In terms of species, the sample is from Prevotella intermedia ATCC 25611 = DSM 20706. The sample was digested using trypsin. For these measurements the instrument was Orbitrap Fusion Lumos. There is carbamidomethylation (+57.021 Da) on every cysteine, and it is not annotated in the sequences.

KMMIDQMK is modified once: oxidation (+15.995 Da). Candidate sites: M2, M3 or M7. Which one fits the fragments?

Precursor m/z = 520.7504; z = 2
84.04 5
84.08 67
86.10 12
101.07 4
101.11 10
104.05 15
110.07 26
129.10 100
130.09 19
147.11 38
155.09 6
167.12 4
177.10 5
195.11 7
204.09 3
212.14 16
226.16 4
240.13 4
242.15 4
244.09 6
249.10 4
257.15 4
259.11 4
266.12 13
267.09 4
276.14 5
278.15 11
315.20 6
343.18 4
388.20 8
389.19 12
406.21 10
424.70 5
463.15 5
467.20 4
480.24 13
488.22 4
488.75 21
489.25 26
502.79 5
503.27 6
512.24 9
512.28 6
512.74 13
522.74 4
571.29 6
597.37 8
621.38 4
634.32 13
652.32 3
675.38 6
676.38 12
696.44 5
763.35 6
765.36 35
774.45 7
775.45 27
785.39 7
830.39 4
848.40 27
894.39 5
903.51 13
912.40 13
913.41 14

It is M2, and not M3, that fits b2 at 276.14 and y6 at 765.36. M2, not M7, is consistent with y2 at 278.15, y5 at 634.32 and y6 at 765.36. The site of modification is M2; the peptide is KM(+15.99)MIDQMK.

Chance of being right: 0.99
Fragment matches:
ion	m/z
y1-H2O	129.10
immonium K-NH3	84.08
y1	147.11
y6	765.36
y7-CH4SO	848.40
p-CH4SO++ 13C	489.25
p-CH4SO++	488.75
y1-NH3	130.09
b2-CH4SO	212.14
immonium M	104.05
y7 13C	913.41
y7	912.40
y5	634.32
y3-NH3	389.19
immonium L/I	86.10
y2	278.15
a1	101.11
y3	406.21
p-NH3++	512.24
y3-H2O	388.20
b5-CH4SO	571.29
b6	763.35
b2	276.14
immonium Q-NH3	84.04
b7	894.39
b3-CH4SO	343.18
int MIDQ	488.22
immonium Q	101.07
b2-NH3	259.11
b7-CH4SO	830.39